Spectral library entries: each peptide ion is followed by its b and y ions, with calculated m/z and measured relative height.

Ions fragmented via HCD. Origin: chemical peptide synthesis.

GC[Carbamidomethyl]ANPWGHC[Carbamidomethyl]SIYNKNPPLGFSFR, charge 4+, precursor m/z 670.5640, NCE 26
175.12, 5% (y1); 218.06, 52% (b2); 289.10, 21% (b3); 403.14, 20% (b4);
409.22, 6% (y3); 412.23, 9% (y7(2+)); 426.23, 6% (y11(3+)); 460.75, 95% (y8(2+));
517.77, 10% (y9(2+)); 518.28, 5% (y13(3+)); 556.29, 7% (y4); 581.82, 5% (y10(2+));
613.31, 28% (y5); 638.84, 16% (y11(2+)); 646.32, 6% (y16(3+)); 665.33, 33% (y17(3+));
720.38, 17% (y12(2+)); 726.39, 14% (y6); 727.35, 7% (y18(3+)); 759.71, 100% (y19(3+));
797.72, 30% (y20(3+)); 820.43, 7% (y14(2+)); 821.40, 75% (y21(3+)); 823.45, 33% (y7);
900.45, 9% (y15(2+)); 920.50, 72% (y8); 968.98, 5% (y16(2+)); 997.49, 14% (y17(2+));
1034.54, 16% (y9); 1090.53, 6% (y18(2+)); 1139.05, 7% (y19(2+))

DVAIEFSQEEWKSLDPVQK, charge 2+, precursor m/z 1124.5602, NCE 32
147.11, 2% (y1); 215.10, 31% (b2); 275.17, 20% (y2); 286.14, 75% (b3);
399.22, 19% (b4); 471.29, 100% (y4); 528.27, 15% (b5); 586.32, 9% (y5);
675.33, 4% (b6); 786.44, 22% (y7); 787.40, 4% (y13(2+)); 860.93, 10% (y14(2+));
914.53, 13% (y8); 925.45, 3% (y15(2+)); 981.99, 8% (y16(2+)); 1017.51, 10% (y17(2+));
1019.47, 4% (b9); 1100.61, 8% (y9); 1148.51, 3% (b10); 1229.65, 10% (y10);
1358.70, 11% (y11); 1486.75, 4% (y12); 1573.79, 15% (y13); 1720.85, 9% (y14);
1777.83, 19% (b15); 1849.90, 12% (y15)

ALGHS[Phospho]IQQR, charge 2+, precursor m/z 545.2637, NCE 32
175.12, 53% (y1); 185.13, 17% (b2); 242.15, 6% (b3); 303.18, 18% (y2);
379.21, 15% (b4); 424.69, 59% (y6(2+)); 431.24, 30% (y3); 453.20, 100% (y7(2+));
509.75, 28% (y8(2+)); 544.32, 35% (y4); 711.32, 35% (y5); 787.35, 4% (b7);
905.40, 20% (y7)

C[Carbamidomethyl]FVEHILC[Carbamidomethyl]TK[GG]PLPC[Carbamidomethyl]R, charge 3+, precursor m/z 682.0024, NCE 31
175.12, 3% (y1); 216.60, 1% (y3(2+)); 321.67, 7% (y5(2+)); 337.14, 1% (b5(2+));
393.68, 2% (b6(2+)); 407.17, 2% (b3); 432.20, 22% (y3); 442.74, 3% (y6(2+));
450.23, 1% (b7(2+)); 530.24, 1% (b8(2+)); 536.22, 1% (b4); 545.29, 4% (y4);
573.28, 2% (y8(2+)); 629.82, 1% (y9(2+)); 642.34, 100% (y5); 673.28, 7% (b5);
701.83, 2% (b10(2+)); 754.89, 5% (y11(2+)); 786.36, 12% (b6); 819.42, 1% (y12(2+));
868.95, 6% (y13(2+)); 884.48, 5% (y6); 899.44, 11% (b7); 942.48, 2% (y14(2+));
985.52, 4% (y7); 1059.47, 6% (b8); 1145.56, 5% (y8); 1160.52, 5% (b9);
1258.64, 2% (y9)

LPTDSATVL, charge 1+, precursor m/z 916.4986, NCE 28
211.14, 18% (b2); 312.19, 15% (b3); 427.22, 50% (b4); 514.25, 39% (b5);
585.29, 61% (b6); 686.34, 85% (b7); 785.40, 100% (b8); 803.41, 32% (y8)

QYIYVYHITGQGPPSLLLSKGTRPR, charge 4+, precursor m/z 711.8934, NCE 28
175.12, 4% (y1); 272.17, 2% (y2); 292.13, 10% (b2); 405.21, 5% (b3);
457.78, 3% (y8(2+)); 474.62, 20% (y13(3+)); 493.63, 3% (y14(3+)); 586.34, 3% (y5);
619.81, 4% (b10(2+)); 662.91, 32% (y12(2+)); 672.39, 16% (y19(3+)); 711.43, 25% (y13(2+));
726.74, 15% (y20(3+)); 739.94, 31% (y14(2+)); 759.77, 22% (y21(3+)); 803.97, 9% (y15(2+));
814.12, 49% (y22(3+)); 832.48, 37% (y16(2+)); 851.81, 29% (y23(3+)); 883.01, 100% (y17(2+));
906.17, 5% (y24(3+)); 939.55, 34% (y18(2+)); 1008.08, 11% (y19(2+))

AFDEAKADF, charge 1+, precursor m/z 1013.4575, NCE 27
219.11, 5% (b2); 334.14, 24% (b3); 463.18, 45% (b4); 480.25, 62% (y4);
534.22, 58% (b5); 551.28, 31% (y5); 662.31, 25% (b6); 680.33, 16% (y6);
733.35, 100% (b7); 795.35, 14% (y7); 848.38, 78% (b8)

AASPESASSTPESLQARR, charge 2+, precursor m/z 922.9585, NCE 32
175.12, 69% (y1); 230.11, 10% (b3); 456.21, 7% (b5); 614.28, 10% (b7);
651.84, 22% (y12(2+)); 695.36, 100% (y13(2+)); 730.43, 44% (y6); 808.41, 74% (y15(2+));
851.92, 49% (y16(2+)); 887.44, 9% (y17(2+)); 956.53, 36% (y8); 1231.64, 8% (y11)

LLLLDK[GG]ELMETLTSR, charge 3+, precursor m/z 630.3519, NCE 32
175.12, 8% (y1); 227.18, 100% (b2); 262.15, 13% (y2); 289.17, 1% (y5(2+));
340.26, 24% (b3); 363.20, 41% (y3); 453.34, 2% (b4); 476.28, 30% (y4);
568.37, 2% (b5); 577.33, 69% (y5); 661.34, 22% (y10(2+)); 706.37, 86% (y6);
707.39, 22% (b11(2+)); 718.86, 29% (y11(2+)); 775.40, 29% (y12(2+)); 810.51, 2% (b6);
831.94, 37% (y13(2+)); 837.41, 81% (y7); 888.48, 6% (y14(2+)); 939.55, 12% (b7);
950.50, 49% (y8); 1052.64, 8% (b8); 1079.54, 41% (y9); 1183.68, 2% (b9);
1321.68, 6% (y10); 1436.70, 8% (y11)

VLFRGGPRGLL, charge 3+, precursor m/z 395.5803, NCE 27
132.10, 3% (y1); 213.16, 3% (b2); 413.26, 2% (y8(2+)); 470.78, 2% (b9(2+));
486.79, 99% (y9(2+)); 527.32, 6% (b10(2+)); 543.33, 100% (y10(2+)); 669.40, 2% (y7)